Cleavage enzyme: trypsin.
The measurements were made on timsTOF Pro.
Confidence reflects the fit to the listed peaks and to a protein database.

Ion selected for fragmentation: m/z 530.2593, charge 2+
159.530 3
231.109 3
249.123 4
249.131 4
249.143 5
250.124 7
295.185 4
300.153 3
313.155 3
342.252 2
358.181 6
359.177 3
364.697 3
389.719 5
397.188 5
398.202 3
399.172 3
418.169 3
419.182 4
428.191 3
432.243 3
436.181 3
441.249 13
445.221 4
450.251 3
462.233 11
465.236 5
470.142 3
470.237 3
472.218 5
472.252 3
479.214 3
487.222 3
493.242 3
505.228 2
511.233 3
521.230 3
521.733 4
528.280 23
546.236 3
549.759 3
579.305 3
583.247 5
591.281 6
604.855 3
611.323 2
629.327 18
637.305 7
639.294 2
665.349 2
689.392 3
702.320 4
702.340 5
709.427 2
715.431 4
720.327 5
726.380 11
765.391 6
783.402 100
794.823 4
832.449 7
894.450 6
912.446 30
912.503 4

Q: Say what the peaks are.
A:
y3	441.249
y4	528.280
y5	629.327
y6	726.380
y7	783.402
y8	912.446
y5-H2O	611.323
y7-H2O	765.391
a2	249.123

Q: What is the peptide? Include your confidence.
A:
1) FEGPTSFFK (0.99)

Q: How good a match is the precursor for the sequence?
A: m/z (calc) = 530.2609; error = -3.1 ppm.

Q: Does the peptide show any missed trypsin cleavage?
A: Zero missed sites.

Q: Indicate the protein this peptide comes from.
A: Uncharacterized mitochondrial carrier C1682.09c (SPCC1682.09c, O74439), residues 260 to 268.